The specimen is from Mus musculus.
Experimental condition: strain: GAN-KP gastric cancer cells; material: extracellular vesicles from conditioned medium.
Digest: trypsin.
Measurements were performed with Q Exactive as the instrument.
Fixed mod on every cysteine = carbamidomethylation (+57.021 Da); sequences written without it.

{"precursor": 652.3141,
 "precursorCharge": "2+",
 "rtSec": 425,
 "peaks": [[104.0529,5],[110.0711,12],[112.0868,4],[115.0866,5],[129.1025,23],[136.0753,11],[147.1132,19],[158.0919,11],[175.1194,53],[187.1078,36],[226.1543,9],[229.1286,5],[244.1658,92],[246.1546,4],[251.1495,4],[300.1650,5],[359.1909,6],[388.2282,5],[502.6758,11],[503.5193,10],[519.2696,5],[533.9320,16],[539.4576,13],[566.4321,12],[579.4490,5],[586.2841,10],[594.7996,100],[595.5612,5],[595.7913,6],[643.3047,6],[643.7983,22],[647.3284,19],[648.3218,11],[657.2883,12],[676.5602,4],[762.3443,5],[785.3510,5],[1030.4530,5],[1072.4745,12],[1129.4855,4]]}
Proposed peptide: DVGNRDQMAAAR
Assignment confidence: almost certain
Molecular formula: C50H86N20O19S | Precursor error: +2.9 ppm | Intensity explained: 54% | Bond coverage: 7 of 11 | Protein: Catenin alpha-1 (Ctnna1, P26231) | Taxon: Mus musculus
Fragment matches:
- 594.7996: y11 2+
- 175.1194: y1
- 187.1078: a2
- 643.7983: prec-NH3 2+
- 647.3284: y6
- 657.2883: b6
- 1072.4745: y10-NH3
- 158.0919: y1-NH3
- 586.2841: y11-NH3 2+
- 643.3047: prec-H2O 2+
- 229.1286: y2-NH3
- 104.0529: immonium M
- 300.1650: y3-NH3
- 519.2696: y5
- 388.2282: y4
- 762.3443: y7
- 785.3510: b7
- 112.0868: immonium R-NH3
- 1129.4855: b11
- 246.1546: y2